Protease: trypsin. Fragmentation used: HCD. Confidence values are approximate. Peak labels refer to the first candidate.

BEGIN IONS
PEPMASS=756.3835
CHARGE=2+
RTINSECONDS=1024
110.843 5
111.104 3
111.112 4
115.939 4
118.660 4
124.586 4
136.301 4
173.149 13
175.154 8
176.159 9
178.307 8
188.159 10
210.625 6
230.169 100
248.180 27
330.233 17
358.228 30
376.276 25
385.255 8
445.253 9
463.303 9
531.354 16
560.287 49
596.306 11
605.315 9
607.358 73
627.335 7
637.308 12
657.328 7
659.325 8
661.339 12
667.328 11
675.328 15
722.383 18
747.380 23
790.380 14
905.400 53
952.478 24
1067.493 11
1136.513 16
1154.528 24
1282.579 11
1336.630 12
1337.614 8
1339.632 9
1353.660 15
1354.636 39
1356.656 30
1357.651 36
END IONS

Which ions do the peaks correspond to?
{"376.276": "y1 +K[+229.1629]", "463.303": "y2 +S", "607.358": "y4 +GS", "722.383": "y5 +D", "952.478": "y7 +TE", "1067.493": "y8 +D", "1154.528": "y9 +S", "358.228": "b1 +[+229.1629]-Q", "445.253": "b2 +S", "560.287": "b3 +D", "661.339": "b4 +T", "790.380": "b5 +E", "905.400": "b6 +D", "1136.513": "b9 +GSS", "330.233": "a1", "747.380": "precursor-H2O++", "230.169": "whole tag"}

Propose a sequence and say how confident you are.
[+229.1629]-QSDTEDGSSK[+229.1629] - near certain

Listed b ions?
b1, b2, b3, b4, b5, b6 and b9.

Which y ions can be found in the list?
y1, y2, y4, y5, y7, y8 and y9.